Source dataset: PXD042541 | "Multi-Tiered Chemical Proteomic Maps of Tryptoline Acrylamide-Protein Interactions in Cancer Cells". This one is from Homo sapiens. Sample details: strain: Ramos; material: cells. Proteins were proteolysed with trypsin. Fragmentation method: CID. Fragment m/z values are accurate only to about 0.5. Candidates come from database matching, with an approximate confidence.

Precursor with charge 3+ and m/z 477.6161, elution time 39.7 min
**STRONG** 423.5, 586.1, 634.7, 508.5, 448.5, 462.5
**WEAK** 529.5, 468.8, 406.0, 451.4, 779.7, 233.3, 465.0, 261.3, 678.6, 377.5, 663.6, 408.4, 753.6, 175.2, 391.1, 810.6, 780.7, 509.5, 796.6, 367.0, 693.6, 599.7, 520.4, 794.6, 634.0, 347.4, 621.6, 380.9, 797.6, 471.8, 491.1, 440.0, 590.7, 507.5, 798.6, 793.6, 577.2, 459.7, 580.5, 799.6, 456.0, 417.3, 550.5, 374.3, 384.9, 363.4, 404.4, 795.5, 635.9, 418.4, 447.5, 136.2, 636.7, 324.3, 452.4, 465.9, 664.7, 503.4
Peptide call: YPIELHGIGK[+304.2071], 99%
Formula: C61[13C]7H108N14[15N]2O17
Monoisotopic mass: 1429.8254 Da
Share of listed intensity explained: 70%
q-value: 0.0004
Source protein: Methyl-CpG-binding domain protein 4 (MBD4, O95243)
Taxon: Homo sapiens
Neutral mass: 1429.826 Da
Assigned peaks: a_2 233.3, b_2 261.3, b_3 374.3, b_6²⁺ 377.5, b_7²⁺ 406.0, y_5²⁺ 408.4, y_9³⁺ 423.5, y_1 451.4, y_1 iso1 452.4, b_8²⁺ 462.5, y_6²⁺ 465.0, b_4 503.4, y_2 508.5, y_2 iso1 509.5, y_7²⁺ 529.5, y_8²⁺ 586.1, y_3 621.6, y_9²⁺ 634.7, y_4 678.6, b_6 753.6, b_7 810.6